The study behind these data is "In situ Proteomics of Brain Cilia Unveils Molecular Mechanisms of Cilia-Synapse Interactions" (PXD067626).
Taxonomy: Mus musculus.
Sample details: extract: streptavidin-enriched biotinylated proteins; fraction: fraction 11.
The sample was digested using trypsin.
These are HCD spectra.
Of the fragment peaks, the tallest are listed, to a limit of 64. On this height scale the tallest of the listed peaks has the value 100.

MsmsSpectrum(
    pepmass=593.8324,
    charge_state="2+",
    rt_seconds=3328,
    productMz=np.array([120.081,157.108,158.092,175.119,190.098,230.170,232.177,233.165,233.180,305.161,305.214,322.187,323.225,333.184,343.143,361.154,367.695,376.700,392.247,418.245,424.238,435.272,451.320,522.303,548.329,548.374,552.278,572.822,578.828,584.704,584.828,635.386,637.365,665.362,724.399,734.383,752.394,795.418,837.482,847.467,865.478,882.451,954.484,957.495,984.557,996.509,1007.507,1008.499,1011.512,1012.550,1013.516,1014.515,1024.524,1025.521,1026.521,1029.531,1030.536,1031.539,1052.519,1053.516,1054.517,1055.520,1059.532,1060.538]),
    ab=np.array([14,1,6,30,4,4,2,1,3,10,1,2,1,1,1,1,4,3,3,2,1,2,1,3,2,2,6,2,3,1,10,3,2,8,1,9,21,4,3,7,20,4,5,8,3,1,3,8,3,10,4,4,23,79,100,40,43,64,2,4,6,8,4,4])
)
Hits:
1) [+304.2071]-SC[+57.0215]LSLFR (confidence 99%)
PTMs: a TMTpro tag on the N-terminus and carbamidomethylation on C2
Theoretical neutral mass: 1185.6501 Da
Bond coverage: 6 of 6
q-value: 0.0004
Observed mass: 1185.650 Da
Peptide ends: one end was not made by the enzyme
Order not shown by the fragments: none
What each peak is: 175.12 y1; 322.19 y2; 435.27 y3; 522.30 y4; 635.39 y5; 795.42 y6; 392.25 b1; 552.28 b2; 665.36 b3; 752.39 b4; 865.48 b5; 1012.55 b6; 157.11 y1-H2O; 158.09 y1-NH3; 305.16 y2-NH3; 418.25 y3-NH3; 734.38 b4-H2O; 847.47 b5-H2O; 637.37 a3; 724.40 a4; 837.48 a5; 984.56 a6; 584.83 p-H2O^2+; 343.14 internal C[+57.0215]LS-H2O; 361.15 internal C[+57.0215]LS; 120.08 immonium F; 305.21 tag ion